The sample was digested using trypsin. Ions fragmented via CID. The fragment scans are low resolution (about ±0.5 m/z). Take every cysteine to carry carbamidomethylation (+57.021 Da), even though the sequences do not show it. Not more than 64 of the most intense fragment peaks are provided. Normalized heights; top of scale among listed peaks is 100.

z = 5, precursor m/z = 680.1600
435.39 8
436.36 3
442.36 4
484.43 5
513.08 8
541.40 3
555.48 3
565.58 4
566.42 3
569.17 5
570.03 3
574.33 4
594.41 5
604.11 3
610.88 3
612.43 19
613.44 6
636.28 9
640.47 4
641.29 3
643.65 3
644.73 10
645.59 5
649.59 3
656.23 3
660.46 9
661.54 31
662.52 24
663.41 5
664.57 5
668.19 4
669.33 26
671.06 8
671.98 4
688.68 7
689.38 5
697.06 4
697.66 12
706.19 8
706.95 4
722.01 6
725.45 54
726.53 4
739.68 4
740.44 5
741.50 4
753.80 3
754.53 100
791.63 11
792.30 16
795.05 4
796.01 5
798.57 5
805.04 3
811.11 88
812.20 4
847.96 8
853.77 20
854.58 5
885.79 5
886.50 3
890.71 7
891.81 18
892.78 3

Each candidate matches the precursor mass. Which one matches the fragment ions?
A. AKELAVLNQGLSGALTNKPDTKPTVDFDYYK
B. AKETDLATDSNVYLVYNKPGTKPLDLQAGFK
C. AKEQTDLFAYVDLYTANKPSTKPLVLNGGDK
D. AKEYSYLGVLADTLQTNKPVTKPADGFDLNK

AKELAVLNQGLSGALTNKPDTKPTVDFDYYK, option A.

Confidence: 0.95
Ions assigned: 644.73 is y16+++; 754.53 is y20+++; 811.11 is y22+++; 853.77 is y23+++; 891.81 is y24+++; 442.36 is b4; 612.43 is b6; 725.45 is b7; 636.28 is b19+++; 513.08 is b10++ or b5; 613.44 is b6 isotope; 726.53 is b7 isotope